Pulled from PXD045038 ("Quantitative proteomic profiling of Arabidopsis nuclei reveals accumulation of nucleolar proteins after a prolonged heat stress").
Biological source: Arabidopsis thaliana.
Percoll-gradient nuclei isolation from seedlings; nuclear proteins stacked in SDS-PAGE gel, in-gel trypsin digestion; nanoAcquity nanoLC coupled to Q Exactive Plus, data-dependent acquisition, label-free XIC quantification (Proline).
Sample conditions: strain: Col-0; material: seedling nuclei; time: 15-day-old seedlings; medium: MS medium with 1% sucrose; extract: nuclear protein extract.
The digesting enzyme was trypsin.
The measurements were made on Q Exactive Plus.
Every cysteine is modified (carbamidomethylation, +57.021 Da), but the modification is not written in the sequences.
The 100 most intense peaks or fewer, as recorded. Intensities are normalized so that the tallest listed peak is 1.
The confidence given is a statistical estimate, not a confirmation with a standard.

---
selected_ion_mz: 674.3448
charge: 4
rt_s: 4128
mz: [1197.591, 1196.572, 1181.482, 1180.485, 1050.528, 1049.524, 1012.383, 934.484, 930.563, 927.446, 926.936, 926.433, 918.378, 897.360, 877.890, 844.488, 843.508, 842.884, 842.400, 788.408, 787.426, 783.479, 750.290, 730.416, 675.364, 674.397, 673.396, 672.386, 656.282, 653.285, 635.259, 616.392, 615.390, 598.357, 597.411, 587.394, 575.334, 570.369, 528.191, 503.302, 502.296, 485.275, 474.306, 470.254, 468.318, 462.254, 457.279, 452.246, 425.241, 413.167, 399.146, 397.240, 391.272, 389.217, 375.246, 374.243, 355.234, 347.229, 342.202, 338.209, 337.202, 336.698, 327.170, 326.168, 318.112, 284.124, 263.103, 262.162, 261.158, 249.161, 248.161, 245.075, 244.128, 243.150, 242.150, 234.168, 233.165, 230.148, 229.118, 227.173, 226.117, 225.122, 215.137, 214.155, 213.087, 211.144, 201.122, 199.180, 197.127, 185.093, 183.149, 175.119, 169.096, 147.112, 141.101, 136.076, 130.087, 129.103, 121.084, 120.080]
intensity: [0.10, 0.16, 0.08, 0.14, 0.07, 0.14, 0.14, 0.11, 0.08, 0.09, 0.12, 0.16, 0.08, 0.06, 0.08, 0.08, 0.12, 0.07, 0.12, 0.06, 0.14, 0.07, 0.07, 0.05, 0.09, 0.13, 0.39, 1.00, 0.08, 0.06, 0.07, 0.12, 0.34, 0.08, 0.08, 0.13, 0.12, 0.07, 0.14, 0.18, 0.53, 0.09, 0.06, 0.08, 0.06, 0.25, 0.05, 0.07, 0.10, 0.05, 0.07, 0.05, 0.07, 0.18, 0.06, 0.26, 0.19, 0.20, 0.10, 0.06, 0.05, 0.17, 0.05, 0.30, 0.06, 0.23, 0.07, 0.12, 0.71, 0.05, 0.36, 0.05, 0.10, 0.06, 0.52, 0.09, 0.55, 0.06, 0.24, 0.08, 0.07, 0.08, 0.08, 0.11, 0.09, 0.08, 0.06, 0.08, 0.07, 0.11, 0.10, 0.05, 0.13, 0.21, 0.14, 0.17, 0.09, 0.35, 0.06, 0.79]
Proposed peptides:
  LFIQIIDPADEDKFDFDPLDVTK [near certain]
Monoisotopic mass: 2693.3476 Da; Precursor mass error: +0.9 ppm; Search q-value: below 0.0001; Measured neutral mass: 2693.350 Da; Residues the ladder does not order: L1-F2, I6-D7, D10-K13
Annotated peaks: 120.080 is Imm-F, 121.084 is Imm-F iso1, 129.103 is y1-18, 130.087 is y1-17, 141.101 is int(PA-28), 147.112 is y1, 169.096 is int(PA), 183.149 is int(PL-28), 185.093 is int(DP-28), 199.180 is int(II-28), 201.122 is int(VT), 211.144 is int(PL), 213.087 is int(DP), 214.155 is int(IQ-28), 227.173 is int(II), 229.118 is int(ID), 230.148 is y2-18, 233.165 is a2, 234.168 is a2 iso1, 242.150 is int(IQ), 243.150 is b2-18, 244.128 is int(DK), 245.075 is int(DE), 248.161 is y2, 261.158 is b2, 262.162 is b2 iso1, 263.103 is int(FD), 284.124 is int(DPA), 326.168 is int(IDP), 327.170 is int(IDP) iso1, 336.698 is y6^2, 337.202 is y6^2 iso1, 342.202 is int(IID), 347.229 is y3, 355.234 is int(IQI), 374.243 is b3, 375.246 is b3 iso1, 389.217 is int(FIQ), 413.167 is int(PADE), 425.241 is int(PLDV), 462.254 is y4, 468.318 is int(IQII), 474.306 is a4, 485.275 is b4-17, 502.296 is b4, 503.302 is b4 iso1, 528.191 is int(PADED), 575.334 is y5, 587.394 is a5, 598.357 is b5-17, 615.390 is b5, 616.392 is b5 iso1, 672.386 is y6, 673.396 is y6 iso1, 674.397 is y6 iso2, 787.426 is y7, 842.400 is y14^2, 843.508 is b7, 877.890 is y15^2, 926.433 is y16^2, 926.936 is y16^2 iso1, 934.484 is y8, 1049.524 is y9, 1050.528 is y9 iso1, 1196.572 is y10